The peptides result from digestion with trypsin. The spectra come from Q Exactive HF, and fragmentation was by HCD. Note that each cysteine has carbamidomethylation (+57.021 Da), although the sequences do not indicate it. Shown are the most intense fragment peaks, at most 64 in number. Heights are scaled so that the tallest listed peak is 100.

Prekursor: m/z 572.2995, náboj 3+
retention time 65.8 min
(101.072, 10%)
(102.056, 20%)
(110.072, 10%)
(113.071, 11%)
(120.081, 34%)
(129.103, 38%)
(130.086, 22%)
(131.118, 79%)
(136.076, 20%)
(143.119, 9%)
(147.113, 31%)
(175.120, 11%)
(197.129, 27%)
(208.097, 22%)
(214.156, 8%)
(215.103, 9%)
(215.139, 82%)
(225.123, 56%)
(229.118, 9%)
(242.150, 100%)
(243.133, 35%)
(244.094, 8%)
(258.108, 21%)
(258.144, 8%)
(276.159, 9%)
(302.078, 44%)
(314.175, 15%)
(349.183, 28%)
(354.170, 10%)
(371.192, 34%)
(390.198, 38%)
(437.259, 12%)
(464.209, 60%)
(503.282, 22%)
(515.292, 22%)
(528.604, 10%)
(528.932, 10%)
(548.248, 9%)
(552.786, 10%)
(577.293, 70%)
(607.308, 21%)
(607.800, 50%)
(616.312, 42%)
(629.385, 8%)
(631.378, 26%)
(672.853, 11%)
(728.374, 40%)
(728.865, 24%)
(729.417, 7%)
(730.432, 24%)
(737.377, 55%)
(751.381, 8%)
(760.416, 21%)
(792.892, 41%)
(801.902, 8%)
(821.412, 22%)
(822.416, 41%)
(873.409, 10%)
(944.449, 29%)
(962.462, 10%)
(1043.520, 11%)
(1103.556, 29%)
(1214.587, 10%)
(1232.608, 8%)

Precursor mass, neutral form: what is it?
A neutral mass of 1713.877 Da follows from (m/z − 1.00728) × 3.

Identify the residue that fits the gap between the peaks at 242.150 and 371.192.
Taking the difference yields 129.042, in agreement with glutamate (E), residue mass 129.043.

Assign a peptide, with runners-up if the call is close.
LQEIQDDLEKINEK (secure)

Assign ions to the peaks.
147.113: y1, 276.159: y2, 390.198: y3, 503.282: y4, 631.378: y5, 760.416: y6, 437.259: y7++, 1103.556: y9, 616.312: y10++, 672.853: y11++, 737.377: y12++, 242.150: b2, 371.192: b3, 129.103: y1-H2O, 130.086: y1-NH3, 258.144: y2-H2O, 1214.587: y10-NH3, 607.308: y10-H2O++, 607.800: y10-NH3++, 728.374: y12-H2O++, 728.865: y12-NH3++, 792.892: y13-NH3++, 225.123: b2-NH3, 354.170: b3-NH3, 214.156: a2, 215.139: internal EI-CO, 229.118: internal DL, 243.133: internal EI, 244.094: internal QD, 258.108: internal QE, 101.072: immonium Q, 102.056: immonium E

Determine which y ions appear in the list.
y1, y2, y3, y4, y5, y6, y7, y9, y10, y11 and y12.